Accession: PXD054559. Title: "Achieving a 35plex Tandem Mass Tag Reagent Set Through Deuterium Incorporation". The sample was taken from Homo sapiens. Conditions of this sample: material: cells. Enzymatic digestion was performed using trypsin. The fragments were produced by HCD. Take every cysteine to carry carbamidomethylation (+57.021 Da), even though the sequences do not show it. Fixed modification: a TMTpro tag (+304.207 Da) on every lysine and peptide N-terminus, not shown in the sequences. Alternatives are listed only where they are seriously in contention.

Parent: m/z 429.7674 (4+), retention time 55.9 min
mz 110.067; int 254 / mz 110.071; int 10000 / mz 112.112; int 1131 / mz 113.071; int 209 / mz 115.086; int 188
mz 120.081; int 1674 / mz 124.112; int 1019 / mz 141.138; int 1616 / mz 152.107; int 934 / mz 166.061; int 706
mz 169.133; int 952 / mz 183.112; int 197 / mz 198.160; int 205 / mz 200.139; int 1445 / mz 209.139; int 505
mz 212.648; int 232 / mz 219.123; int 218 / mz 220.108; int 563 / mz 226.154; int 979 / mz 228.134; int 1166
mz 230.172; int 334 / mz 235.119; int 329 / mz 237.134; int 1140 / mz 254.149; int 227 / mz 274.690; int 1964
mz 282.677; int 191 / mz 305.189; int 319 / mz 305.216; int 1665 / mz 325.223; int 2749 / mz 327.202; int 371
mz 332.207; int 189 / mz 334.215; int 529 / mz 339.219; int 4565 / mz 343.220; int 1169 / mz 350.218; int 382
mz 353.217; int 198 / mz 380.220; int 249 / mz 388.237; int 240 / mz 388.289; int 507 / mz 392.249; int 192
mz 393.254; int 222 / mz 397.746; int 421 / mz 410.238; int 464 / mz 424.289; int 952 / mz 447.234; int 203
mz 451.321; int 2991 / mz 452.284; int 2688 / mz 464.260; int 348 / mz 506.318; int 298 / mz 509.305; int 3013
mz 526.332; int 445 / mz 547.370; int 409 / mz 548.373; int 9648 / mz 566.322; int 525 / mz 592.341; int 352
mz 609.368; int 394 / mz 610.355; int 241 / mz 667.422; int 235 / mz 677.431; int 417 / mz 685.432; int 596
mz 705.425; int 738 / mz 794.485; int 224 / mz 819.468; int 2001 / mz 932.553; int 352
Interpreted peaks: 110.071 is imm H, 548.373 is y2, 509.305 is b2, 451.321 is y1, 452.284 is b1, 819.468 is b5, 274.690 is y2++, 120.081 is imm F, 305.216 is intact tag, 200.139 is IN-CO internal, 343.220 is y3++, 228.134 is IN internal, 237.134 is VH internal, 424.289 is a1, 705.425 is b4, 685.432 is y3, 209.139 is VH-CO internal, 677.431 is a4, 350.218 is IVH internal, 327.202 is NIV internal, 592.341 is b3, 932.553 is b6, 464.260 is NIVH internal, 235.119 is HP internal, 506.318 is y6++, 667.422 is y3-H2O, 254.149 is GT(-h2o)I internal
Peptide call: FGT(-h2o)INIVHPK
Confidence: 80%
Competing matches: something else 20%
Neutral mass: 1715.040 Da